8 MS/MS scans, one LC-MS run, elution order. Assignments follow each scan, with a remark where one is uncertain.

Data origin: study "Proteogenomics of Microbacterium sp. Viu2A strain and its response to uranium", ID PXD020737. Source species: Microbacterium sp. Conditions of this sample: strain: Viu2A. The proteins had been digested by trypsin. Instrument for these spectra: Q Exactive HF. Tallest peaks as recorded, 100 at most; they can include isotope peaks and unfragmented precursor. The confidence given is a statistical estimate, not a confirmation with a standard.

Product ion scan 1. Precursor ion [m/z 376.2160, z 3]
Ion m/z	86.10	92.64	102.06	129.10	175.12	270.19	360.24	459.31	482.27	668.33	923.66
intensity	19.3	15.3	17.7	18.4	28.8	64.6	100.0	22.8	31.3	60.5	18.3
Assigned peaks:
- y_1, 175.12
- y_3, 360.24
- y_4, 459.31
- b_2, 270.19
- b_4, 482.27
- b_6, 668.33
- L/I immonium, 86.10
- E immonium, 102.06
Best hit: RIPDGEVGKR (confident, 99%)
Bonds covered: 5 of 9

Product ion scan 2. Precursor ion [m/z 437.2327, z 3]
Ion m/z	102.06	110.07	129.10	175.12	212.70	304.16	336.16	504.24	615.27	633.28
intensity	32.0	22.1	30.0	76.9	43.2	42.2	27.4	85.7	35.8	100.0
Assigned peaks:
- y_1, 175.12
- y_2, 304.16
- y_4, 504.24
- y_5, 633.28
- y_5-18, 615.27
- E immonium, 102.06
- H immonium, 110.07
Best hit: KVHAQIEAEER (fairly confident, 90%)
Bonds covered: 4 of 10

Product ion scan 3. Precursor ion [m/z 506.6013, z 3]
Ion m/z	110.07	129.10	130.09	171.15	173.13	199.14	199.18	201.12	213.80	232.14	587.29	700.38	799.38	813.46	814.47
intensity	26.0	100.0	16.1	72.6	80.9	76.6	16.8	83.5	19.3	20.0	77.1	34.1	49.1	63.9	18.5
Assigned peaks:
- y_2, 232.14
- y_7, 799.38
- b_2, 201.12
- a_2, 173.13
- H immonium, 110.07
Best hit: TVKGYGLGPHFEGR (tentative, 60%); else anything else (tentative, 40%)

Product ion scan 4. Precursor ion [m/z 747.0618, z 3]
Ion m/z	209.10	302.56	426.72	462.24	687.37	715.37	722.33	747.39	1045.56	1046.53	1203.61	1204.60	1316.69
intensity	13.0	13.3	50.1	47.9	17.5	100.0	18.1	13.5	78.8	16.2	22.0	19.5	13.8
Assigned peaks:
- y_7, 722.33
- y_10, 1045.56
- y_12, 1203.61
- y_13, 1316.69
- b_7, 715.37
- b_8(2+), 426.72
- b_9(2+), 462.24
- a_7, 687.37
- int. HA, 209.10
Best hit: RSEGVSVHAIGTPLITNSDGTK (fairly confident, 90%)
Bonds covered: 6 of 21

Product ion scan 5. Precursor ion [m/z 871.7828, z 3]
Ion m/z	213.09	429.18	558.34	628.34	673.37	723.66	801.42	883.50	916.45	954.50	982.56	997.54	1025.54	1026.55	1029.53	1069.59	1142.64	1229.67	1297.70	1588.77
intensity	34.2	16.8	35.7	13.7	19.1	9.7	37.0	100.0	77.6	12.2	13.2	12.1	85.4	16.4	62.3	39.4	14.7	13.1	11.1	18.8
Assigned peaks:
- y_5, 558.34
- y_6, 673.37
- y_7, 801.42
- y_8, 916.45
- y_9, 1029.53
- y_11, 1229.67
- y_14, 1588.77
- b_5, 628.34
- b_9, 954.50
- b_10, 1025.54
- b_2-17, 213.09
- a_10, 997.54
- b_10 M+1, 1026.55
Best hit: TQRLEPGTAAPDFSLLDQDGNIVR (fairly confident, 90%)
Bonds covered: 9 of 23

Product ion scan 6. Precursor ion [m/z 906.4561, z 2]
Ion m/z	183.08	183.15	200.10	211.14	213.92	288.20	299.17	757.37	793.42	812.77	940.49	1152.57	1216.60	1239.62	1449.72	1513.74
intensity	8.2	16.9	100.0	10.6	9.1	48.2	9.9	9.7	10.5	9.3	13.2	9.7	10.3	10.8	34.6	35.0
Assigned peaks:
- y_2, 288.20
- y_7, 793.42
- y_8, 940.49
- y_13, 1513.74
- y_13(2+), 757.37
- b_2, 200.10
- b_3, 299.17
- y_10-64, 1152.57
- b_2-17, 183.08
- int. PL-28, 183.15
- int. PL, 211.14
Best hit: AQVPLSEM(+15.99)FGYIGDLR (fairly confident, 90%)
Bonds covered: 5 of 15

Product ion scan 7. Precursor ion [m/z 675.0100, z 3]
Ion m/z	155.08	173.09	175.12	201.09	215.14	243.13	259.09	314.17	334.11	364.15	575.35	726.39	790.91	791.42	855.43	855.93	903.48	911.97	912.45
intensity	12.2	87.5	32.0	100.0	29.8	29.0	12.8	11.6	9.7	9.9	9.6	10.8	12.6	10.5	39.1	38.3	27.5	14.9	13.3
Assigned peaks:
- y_1, 175.12
- y_4, 575.35
- y_12(2+), 726.39
- y_13(2+), 790.91
- y_14(2+), 855.43
- y_15(2+), 911.97
- b_2, 201.09
- b_3, 314.17
- a_2, 173.09
- int. EI-28, 215.14
- int. EI, 243.13
- int. EE, 259.09
- int. EYA, 364.15
- y_14(2+) M+1, 855.93
Best hit: AEIEEYAELVATEPFRR (fairly confident, 90%)
Bonds covered: 6 of 16

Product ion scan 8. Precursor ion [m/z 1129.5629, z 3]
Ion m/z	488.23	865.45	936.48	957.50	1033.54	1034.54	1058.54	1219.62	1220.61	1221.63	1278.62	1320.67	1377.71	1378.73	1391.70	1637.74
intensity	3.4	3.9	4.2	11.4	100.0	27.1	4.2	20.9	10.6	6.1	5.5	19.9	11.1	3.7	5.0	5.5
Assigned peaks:
- y_7, 865.45
- y_8, 936.48
- y_9, 1033.54
- y_10, 1219.62
- y_11, 1320.67
- y_12, 1391.70
- y_14, 1637.74
- b_9, 957.50
- b_10, 1058.54
- b_12, 1278.62
- b_13, 1377.71
- y_9 M+1, 1034.54
Best hit: GRESLETLATYGVTTGLDMATWPASQFQSLR (fairly confident, 90%)
Bonds covered: 11 of 30